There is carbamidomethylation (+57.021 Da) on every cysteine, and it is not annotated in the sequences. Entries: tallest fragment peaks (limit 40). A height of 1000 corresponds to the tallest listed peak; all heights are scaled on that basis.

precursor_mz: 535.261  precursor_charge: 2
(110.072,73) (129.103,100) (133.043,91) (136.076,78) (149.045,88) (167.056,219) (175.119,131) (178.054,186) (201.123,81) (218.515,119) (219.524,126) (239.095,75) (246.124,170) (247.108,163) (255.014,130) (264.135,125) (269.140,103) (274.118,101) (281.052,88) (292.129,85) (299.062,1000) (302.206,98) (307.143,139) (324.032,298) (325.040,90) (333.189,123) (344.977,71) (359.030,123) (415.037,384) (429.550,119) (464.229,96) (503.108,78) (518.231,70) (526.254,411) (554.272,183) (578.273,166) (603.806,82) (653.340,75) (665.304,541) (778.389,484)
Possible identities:
1. QYLSNMGTR: confident, 99%
Formula: C44H72N14O15S | Monoisotopic mass: 1068.5022 Da | Protein match: Interferon regulatory factor 2 (IRF2, P14316) | Taxon: Homo sapiens | Stretches of unproven order: Q1-Y2, G7-T8
Assignments: 136.076 = imm(Y), 175.119 = y1, 264.135 = a2, 274.118 = b2-H2O, 292.129 = b2, 333.189 = y3, 464.229 = y4, 526.254 = p-H2O 2+, 578.273 = y5, 665.304 = y6, 778.389 = y7

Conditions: organism=Homo sapiens. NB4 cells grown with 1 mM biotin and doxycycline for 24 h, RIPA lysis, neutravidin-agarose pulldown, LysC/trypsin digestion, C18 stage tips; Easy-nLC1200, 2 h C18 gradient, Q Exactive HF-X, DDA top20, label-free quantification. Sample details: strain: NB4; material: cells; extract: neutravidin pulldown of biotinylated proteins; method: BioID, label-free DDA, Q Exactive HF-X. enzyme=trypsin. Fragmented using HCD.